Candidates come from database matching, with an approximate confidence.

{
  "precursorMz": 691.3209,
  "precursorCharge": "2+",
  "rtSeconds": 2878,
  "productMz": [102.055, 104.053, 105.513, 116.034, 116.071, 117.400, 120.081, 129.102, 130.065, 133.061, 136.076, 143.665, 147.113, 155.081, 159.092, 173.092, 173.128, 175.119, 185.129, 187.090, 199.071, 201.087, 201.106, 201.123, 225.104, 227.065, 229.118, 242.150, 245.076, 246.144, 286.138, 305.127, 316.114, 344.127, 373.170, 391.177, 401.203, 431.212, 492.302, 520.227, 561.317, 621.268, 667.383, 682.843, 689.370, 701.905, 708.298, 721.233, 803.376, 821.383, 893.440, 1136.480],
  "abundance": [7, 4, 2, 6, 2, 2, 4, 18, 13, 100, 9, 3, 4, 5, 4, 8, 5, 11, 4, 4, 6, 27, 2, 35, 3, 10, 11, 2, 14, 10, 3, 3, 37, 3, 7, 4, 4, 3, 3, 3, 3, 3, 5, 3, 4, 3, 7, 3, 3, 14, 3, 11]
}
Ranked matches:
1. KMMETSIAEDIN (very high, 99%)
Molecular formula: C56H96N14O22S2; Error: +0.5 ppm; Bonds covered: 7 of 11; Protein match: asparaginase (BG04_10, A0A0B6AEN3); Residues: 316-327; Neutral mass: 1380.627 Da; Residues the ladder does not order: K1-M3, A8-D10
Fragment ions: 102.055 [Imm-E], 104.053 [Imm-M], 116.034 [y1-NH3], 133.061 [y1], 229.118 [y2-NH3], 246.144 [y2], 316.114 [int AED], 373.170 [b3-H2O], 391.177 [b3], 401.203 [int SIAE], 431.212 [int ETSI], 520.227 [b4], 621.268 [b5], 708.298 [b6], 803.376 [b7-H2O], 821.383 [b7], 1136.480 [b10]

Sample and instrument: Material from Priestia megaterium NBRC 15308 = ATCC 14581 was analysed. Sample details: strain: NBRC 15308 (ATCC 14581). Cleaved with trypsin. Instrument used: Q Exactive.